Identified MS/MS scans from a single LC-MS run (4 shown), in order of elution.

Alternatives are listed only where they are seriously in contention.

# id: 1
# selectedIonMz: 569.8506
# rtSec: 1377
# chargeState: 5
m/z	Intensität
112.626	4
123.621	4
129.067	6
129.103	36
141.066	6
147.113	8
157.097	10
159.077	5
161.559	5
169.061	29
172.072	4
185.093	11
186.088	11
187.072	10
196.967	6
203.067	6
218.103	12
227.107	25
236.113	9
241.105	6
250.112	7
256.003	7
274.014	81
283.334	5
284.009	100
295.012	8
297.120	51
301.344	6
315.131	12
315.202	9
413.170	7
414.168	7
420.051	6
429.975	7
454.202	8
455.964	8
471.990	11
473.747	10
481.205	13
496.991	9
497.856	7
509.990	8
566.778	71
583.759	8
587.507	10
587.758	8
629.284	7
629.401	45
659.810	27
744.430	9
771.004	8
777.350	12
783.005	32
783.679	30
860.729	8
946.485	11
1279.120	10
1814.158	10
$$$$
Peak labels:
147.113  y1
629.401  y5
315.202  y5++
744.430  y6
946.485  y8
473.747  y8++
566.778  y10++
659.810  y12++
783.005  y22+++
187.072  b2
315.131  b3
129.103  y1-H2O
169.061  b2-H2O
297.120  b3-H2O
481.205  b5-H2O
159.077  a2
413.170  int. PADE
Matches:
  EGQPSPADEKGNDSDGEGESDDPEKKK - 0.90

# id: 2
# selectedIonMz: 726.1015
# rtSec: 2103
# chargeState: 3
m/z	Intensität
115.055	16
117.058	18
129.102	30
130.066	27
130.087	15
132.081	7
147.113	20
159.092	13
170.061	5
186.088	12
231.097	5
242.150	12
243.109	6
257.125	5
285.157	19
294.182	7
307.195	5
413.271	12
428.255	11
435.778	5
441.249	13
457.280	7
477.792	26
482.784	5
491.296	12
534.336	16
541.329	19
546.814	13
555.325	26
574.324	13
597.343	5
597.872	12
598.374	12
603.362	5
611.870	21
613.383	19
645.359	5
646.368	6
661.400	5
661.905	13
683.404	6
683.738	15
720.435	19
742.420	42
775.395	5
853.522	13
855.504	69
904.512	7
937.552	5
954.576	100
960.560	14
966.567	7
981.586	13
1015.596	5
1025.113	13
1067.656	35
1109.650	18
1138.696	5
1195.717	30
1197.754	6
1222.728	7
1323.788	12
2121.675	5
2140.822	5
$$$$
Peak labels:
147.113  y1
457.280  y4
613.383  y5
307.195  y5++
742.420  y6
855.504  y7
428.255  y7++
954.576  y8
477.792  y8++
1067.656  y9
534.336  y9++
1138.696  y10
1195.717  y11
1323.788  y12
960.560  y17++
683.404  y18+++
129.102  b2++
853.522  b7
981.586  b8
491.296  b8++
1109.650  b10
555.325  b10++
1222.728  b11
611.870  b11++
661.400  b12++
1015.596  b18++
130.087  y1-NH3
937.552  y8-NH3
482.784  b8-NH3++
546.814  b10-NH3++
603.362  b11-NH3++
720.435  parent-NH3+++
186.088  int. QG
242.150  int. LQ
243.109  int. QN
257.125  int. QGA
683.738  y18+++ M+1
Matches:
  KKLQNQLQGAIVIERPNVK - 0.99

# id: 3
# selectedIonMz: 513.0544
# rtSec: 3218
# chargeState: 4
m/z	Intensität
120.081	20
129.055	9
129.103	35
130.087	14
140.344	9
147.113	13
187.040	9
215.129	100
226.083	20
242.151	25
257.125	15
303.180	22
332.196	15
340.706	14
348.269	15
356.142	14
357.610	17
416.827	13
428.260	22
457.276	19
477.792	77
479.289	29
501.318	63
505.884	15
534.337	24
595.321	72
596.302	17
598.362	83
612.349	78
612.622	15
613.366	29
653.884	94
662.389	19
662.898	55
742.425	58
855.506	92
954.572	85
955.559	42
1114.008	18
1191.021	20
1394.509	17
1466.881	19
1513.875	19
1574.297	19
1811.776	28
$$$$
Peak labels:
147.113  y1
457.276  y4
613.366  y5
742.425  y6
855.506  y7
428.260  y7++
954.572  y8
477.792  y8++
534.337  y9++
598.362  y11++
662.389  y12++
612.349  b5
653.884  b12++
129.103  y1-H2O
130.087  y1-NH3
595.321  b5-NH3
242.151  int. LQ
257.125  int. QGA
Matches:
  KLQNQLQGAIVIERPNVK picked at isotope +1 - 0.90

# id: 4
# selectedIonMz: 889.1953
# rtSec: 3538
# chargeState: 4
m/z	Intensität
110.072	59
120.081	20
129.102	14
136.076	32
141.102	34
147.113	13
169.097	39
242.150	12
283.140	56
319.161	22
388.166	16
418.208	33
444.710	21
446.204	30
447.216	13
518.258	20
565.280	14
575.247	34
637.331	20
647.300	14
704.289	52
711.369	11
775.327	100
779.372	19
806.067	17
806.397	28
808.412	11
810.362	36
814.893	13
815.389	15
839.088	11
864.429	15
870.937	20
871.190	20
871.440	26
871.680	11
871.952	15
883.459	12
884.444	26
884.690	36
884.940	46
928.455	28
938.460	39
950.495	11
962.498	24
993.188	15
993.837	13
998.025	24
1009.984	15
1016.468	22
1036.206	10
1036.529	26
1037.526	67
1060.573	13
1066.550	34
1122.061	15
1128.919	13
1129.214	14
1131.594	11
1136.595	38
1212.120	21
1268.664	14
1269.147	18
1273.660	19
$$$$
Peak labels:
147.113  y1
319.161  y3
447.216  y4
518.258  y5
647.300  y6
810.362  y7
938.460  y8
1037.526  y9
1136.595  y10
1273.660  y11
637.331  y11++
962.498  y16++
998.025  y17++
1066.550  y18++
711.369  y18+++
1212.120  y20++
808.412  y20+++
1268.664  y21++
993.188  y25+++
1036.206  y26+++
129.102  y1-H2O
1122.061  y19-NH3++
884.690  parent-H2O++++
884.940  parent-NH3++++
242.150  int. LQ
110.072  imm H
120.081  imm F
136.076  imm Y
Matches:
  [+42.0106]-AGNYEEALQLYQHAVQYFLHVVKYEAQGDK - 0.99

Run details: In terms of species, the sample is from Homo sapiens. For digestion, trypsin was used. Fragmentation was carried out by HCD.